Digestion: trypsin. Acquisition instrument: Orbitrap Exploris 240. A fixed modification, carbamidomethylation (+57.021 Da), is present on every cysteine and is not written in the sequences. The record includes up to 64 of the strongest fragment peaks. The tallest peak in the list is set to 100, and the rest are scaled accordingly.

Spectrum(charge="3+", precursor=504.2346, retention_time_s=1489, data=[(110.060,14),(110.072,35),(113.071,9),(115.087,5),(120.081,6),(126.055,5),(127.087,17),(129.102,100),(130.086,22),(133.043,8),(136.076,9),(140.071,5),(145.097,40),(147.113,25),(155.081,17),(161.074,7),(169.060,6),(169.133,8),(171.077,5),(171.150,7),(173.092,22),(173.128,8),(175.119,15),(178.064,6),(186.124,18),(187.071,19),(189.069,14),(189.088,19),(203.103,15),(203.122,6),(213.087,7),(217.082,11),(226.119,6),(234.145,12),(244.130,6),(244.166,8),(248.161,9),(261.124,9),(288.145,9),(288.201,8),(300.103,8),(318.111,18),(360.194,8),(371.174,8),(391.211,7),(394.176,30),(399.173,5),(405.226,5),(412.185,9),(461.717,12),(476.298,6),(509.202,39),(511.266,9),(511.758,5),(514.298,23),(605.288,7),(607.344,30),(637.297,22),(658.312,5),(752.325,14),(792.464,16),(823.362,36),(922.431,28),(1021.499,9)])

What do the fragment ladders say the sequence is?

Precursor (3+) at m/z 504.2346: neutral mass 1509.682 Da.

y series, C-terminal residue first, counted from water plus a proton (19.018):
y1 147.113: +128.095 = K
y2 234.145: +87.032 = S
y3 394.176: +160.031 = C(+57.02)
y4 509.202: +115.026 = maybe D
y5 637.297: +128.095 = K
y6 752.325: +115.028 = D
y7 823.362: +71.037 = A
y8 922.431: +99.069 = V
y9 1021.499: +99.068 = V
Step from the final y ion to the whole peptide (MH+): 489.19 = residues not identified by this step

Result: [gap 489.19]VVADK[gap 115.026]CSK, incomplete where a mass is shown.

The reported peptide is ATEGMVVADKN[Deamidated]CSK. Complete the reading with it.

ATEGM weighs 489.189, for the gap of 489.19.
N[Deamidated] weighs 115.027, for the gap of 115.026.
The whole peptide comes to 1509.680 Da, against 1509.682 measured.

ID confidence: 0.99
Peak identities: 129.102: y1-H2O | 130.086: y1-NH3 | 133.043: immonium C(cam) | 145.097: a2 | 147.113: y1 | 155.081: b2-H2O | 173.092: b2 | 234.145: y2 | 300.103: int(EGM-H2O) | 318.111: int(EGM) | 394.176: y3 | 412.185: y7^2 | 461.717: y8^2 | 509.202: y4 | 605.288: y11^2 | 637.297: y5 | 752.325: y6 | 823.362: y7 | 922.431: y8 | 1021.499: y9